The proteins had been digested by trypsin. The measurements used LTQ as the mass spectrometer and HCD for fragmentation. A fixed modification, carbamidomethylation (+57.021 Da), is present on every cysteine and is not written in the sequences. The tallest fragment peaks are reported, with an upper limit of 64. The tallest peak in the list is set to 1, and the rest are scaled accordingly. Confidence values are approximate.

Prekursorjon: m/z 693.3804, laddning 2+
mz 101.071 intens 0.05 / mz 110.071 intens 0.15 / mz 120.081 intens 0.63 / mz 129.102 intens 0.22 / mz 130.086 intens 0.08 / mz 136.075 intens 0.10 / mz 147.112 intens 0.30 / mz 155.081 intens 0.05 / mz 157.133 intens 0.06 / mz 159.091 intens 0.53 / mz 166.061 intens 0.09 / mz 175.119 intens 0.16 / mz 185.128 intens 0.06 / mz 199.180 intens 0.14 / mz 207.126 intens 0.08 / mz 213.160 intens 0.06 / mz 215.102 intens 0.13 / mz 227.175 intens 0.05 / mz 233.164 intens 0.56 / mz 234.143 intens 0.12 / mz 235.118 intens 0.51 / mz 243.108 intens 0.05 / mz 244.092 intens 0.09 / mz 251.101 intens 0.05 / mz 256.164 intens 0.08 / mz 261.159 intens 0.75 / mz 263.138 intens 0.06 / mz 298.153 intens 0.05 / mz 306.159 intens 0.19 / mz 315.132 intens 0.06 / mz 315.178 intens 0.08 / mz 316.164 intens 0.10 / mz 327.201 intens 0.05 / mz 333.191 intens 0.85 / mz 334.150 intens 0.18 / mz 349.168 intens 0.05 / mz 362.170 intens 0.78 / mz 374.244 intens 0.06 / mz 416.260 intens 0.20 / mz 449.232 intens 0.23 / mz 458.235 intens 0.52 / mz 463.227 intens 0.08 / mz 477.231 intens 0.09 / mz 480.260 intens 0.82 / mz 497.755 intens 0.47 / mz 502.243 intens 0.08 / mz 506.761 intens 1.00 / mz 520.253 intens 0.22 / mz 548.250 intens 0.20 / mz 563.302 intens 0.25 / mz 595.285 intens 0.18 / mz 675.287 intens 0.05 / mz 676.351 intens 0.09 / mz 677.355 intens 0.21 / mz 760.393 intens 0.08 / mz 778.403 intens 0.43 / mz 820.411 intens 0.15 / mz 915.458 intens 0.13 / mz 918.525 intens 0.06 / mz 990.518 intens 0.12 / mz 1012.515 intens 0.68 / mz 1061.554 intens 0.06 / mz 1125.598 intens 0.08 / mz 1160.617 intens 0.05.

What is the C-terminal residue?
That is arginine (R).

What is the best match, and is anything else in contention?
1. FILPHTSTSGVAR [high]

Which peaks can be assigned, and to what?
  175.119 y1+
  677.355 y7+
  778.403 y8+
  915.458 y9+
  458.235 y9++
  1012.515 y10+
  506.761 y10++
  1125.598 y11+
  563.302 y11++
  261.159 b2+
  374.244 b3+
  760.393 y8-H2O+
  449.232 y9-H2O++
  497.755 y10-H2O++
  233.164 a2+
  199.180 int. IL-CO
  207.126 int. PH-CO
  227.175 int. IL
  235.118 int. PH
  110.071 Imm-H
  120.081 Imm-F

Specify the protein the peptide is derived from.
Protein QUA-QUINE STARCH (QQS, Q3E7K4), residues 31 to 43; it is shared, with other genes numbering 3.